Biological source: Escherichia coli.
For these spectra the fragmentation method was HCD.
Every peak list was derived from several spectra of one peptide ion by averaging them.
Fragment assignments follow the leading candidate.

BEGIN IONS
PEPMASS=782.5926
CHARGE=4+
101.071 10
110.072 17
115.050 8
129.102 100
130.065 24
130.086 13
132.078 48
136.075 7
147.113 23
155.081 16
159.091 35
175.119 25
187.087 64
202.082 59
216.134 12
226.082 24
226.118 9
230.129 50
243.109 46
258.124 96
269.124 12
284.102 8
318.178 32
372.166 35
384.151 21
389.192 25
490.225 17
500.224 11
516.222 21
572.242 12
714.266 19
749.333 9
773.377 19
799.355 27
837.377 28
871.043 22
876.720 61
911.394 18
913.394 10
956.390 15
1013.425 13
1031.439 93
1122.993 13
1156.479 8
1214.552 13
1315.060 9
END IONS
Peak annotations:
* 129.102 = y1-H2O
* 258.124 = b2
* 1031.439 = y11
* 876.720 = y26+++
* 202.082 = internal NS
* 230.129 = a2
* 243.109 = internal NQ
* 372.166 = b3
* 159.091 = W immonium
* 318.178 = y3
* 837.377 = y17++
* 147.113 = y1
* 384.151 = internal PGNN[Deamidated]
* 516.222 = y11++
* 490.225 = y5
* 155.081 = internal PG
* 1013.425 = y11-H2O
* 1122.993 = y22++
* 130.086 = y1-NH3
* 216.134 = internal SK
* 269.124 = internal PGN
* 500.224 = b4
* 101.071 = Q immonium
* 226.118 = internal QP
* 115.050 = internal GG
Matches: {"AWNQPGNN[Deamidated]GQDRDPWGSSKPGGNSEGN[Deamidated]GNK": 0.70, "AWNQPGN[Deamidated]NGQDRDPWGSSKPGGNSEGN[Deamidated]GNK": 0.15, "another sequence or form": 0.15}
Localization is not certain.
Species: Escherichia coli